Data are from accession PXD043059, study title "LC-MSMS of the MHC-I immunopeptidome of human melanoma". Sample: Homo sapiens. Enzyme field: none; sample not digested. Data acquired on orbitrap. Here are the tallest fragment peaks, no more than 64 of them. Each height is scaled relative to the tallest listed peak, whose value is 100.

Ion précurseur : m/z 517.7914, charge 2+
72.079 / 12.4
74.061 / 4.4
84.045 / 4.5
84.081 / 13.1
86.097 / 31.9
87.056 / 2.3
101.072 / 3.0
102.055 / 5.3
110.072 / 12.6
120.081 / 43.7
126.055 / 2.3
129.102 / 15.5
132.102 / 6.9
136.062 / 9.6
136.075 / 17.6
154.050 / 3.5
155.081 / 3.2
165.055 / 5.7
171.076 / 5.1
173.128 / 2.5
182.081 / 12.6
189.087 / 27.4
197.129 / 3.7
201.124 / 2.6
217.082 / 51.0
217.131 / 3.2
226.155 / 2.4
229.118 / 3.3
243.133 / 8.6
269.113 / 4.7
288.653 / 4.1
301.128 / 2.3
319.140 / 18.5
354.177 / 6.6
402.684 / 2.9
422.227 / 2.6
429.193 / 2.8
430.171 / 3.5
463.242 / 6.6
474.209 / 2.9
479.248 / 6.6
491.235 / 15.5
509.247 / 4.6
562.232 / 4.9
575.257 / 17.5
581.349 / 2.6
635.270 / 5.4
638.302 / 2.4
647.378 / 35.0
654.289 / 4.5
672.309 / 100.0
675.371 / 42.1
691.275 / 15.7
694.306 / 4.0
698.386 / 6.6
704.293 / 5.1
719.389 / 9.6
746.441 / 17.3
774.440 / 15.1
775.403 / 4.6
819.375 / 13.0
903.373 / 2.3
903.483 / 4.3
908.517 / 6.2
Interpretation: RQHGPVVEL [0.98]
Mods: none
Monoisotopic mass: 1033.5669 Da
Precursor mass error: +1.3 ppm
Bonds covered: 6 of 8
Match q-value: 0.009
Observed mass: 1033.568 Da
Interpreted peaks: y1 = 132.102, b3 = 422.227, b4 = 479.248, b5^2+ = 288.653, b6 = 675.371, b7 = 774.440, b8 = 903.483, y2-H2O = 243.133, a6 = 647.378, a7 = 746.441, Imm-V = 72.079, Imm-E-H2O = 84.045, Imm-L/I = 86.097, Imm-Q = 101.072, Imm-E = 102.055, Imm-H = 110.072